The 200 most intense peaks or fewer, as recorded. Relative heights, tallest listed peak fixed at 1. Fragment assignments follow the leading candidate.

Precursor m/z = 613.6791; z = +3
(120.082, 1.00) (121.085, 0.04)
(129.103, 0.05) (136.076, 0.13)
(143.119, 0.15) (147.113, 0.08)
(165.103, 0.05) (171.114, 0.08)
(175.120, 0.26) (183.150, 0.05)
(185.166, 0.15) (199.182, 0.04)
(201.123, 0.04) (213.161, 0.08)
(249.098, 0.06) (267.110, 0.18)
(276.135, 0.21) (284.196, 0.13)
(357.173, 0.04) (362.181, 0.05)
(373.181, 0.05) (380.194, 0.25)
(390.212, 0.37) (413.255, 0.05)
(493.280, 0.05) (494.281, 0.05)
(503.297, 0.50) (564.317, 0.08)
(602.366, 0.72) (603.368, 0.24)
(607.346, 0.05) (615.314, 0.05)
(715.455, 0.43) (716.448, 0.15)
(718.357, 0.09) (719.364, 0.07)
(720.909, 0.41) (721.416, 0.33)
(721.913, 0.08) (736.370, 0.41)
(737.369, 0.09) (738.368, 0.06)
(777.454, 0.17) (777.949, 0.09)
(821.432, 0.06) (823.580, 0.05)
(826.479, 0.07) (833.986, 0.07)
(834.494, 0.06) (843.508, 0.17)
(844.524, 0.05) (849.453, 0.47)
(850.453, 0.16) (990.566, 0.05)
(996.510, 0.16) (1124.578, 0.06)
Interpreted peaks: [(175.12, "y1+"), (390.21, "y3+"), (503.30, "y4+"), (602.37, "y5+"), (715.46, "y6+"), (843.51, "y7+"), (267.11, "b2+"), (380.19, "b3+"), (493.28, "b4+"), (564.32, "b5+"), (736.37, "b7+"), (849.45, "b8+"), (996.51, "b9+"), (1124.58, "b10+"), (373.18, "y3-NH3+"), (826.48, "y7-NH3+"), (413.26, "y7-H2O++"), (249.10, "b2-H2O+"), (362.18, "b3-H2O+"), (718.36, "b7-H2O+"), (185.17, "internal IV-CO"), (201.12, "internal LS"), (213.16, "internal IV"), (276.14, "internal FQ"), (120.08, "immonium F"), (121.09, "immonium F isotope"), (603.37, "y5+ isotope"), (719.36, "b7-H2O+ isotope"), (737.37, "b7+ isotope"), (738.37, "b7+ 2nd isotope"), (850.45, "b8+ isotope")]
Candidate: EHILAGDIFQIVLSQR - confident, 99%
Modifications: none; Chemical formula: C83H135N23O24; Monoisotopic mass: 1838.0050 Da; Precursor mass error: +5.7 ppm; Intensity explained: 72%

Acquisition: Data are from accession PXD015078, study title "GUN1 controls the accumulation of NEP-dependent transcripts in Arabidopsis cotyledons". Derived from Arabidopsis thaliana. Digestion enzyme: trypsin. The peptides were measured on Q Exactive.